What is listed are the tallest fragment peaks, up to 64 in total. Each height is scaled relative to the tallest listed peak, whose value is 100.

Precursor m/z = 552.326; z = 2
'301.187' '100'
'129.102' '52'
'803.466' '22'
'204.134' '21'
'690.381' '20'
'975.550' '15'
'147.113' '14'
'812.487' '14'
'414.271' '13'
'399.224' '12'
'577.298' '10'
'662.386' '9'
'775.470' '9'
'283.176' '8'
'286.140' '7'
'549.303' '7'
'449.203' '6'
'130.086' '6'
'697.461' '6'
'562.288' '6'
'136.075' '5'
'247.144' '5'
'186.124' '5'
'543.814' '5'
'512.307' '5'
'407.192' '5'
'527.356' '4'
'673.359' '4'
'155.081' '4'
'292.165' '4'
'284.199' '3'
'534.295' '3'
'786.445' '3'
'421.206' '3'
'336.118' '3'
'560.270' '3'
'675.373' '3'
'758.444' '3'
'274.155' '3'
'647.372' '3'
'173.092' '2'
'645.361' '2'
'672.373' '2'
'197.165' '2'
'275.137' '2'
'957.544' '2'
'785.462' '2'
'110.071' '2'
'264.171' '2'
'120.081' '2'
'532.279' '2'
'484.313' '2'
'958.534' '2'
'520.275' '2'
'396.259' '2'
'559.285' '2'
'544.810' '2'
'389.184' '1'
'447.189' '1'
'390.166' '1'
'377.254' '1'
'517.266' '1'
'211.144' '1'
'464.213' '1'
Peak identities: 147.113 -> y1, 204.134 -> y2, 301.187 -> y3, 414.271 -> y4, 527.356 -> y5, 697.461 -> y7, 812.487 -> y8, 975.550 -> y9, 292.165 -> b2, 407.192 -> b3, 464.213 -> b4, 577.298 -> b5, 690.381 -> b6, 803.466 -> b7, 957.544 -> b9, 129.102 -> y1-H2O, 130.086 -> y1-NH3, 186.124 -> y2-H2O, 283.176 -> y3-H2O, 396.259 -> y4-H2O, 274.155 -> b2-H2O, 275.137 -> b2-NH3, 389.184 -> b3-H2O, 390.166 -> b3-NH3, 447.189 -> b4-NH3, 559.285 -> b5-H2O, 560.270 -> b5-NH3, 672.373 -> b6-H2O, 673.359 -> b6-NH3, 785.462 -> b7-H2O, 786.445 -> b7-NH3, 264.171 -> a2, 549.303 -> a5, 662.386 -> a6, 775.470 -> a7, 543.814 -> precursor-NH3^2, 155.081 -> int(PG), 211.144 -> int(LP), 284.199 -> int(GII), 286.140 -> int(DGI), 336.118 -> int(YDG), 399.224 -> int(DGII), 449.203 -> int(YDGI), 136.075 -> Y immonium
Candidates:
1. KYDGIILPGK, probability 99%
PTMs: none; Elemental formula: C52H86N12O14; Theoretical neutral mass: 1102.6386 Da; Backbone bonds with an ion: 9 of 9; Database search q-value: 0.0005; Protein's organism: Homo sapiens; Measured neutral mass: 1102.637 Da; Order not shown by the fragments: none

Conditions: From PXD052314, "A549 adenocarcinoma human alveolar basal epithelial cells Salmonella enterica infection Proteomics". Species listed for the study: Escherichia coli and Homo sapiens. Conditions of this sample: strain: A549; material: cells. The samples were not digested with a protease. How were the spectra acquired? On Orbitrap Exploris 480, using HCD.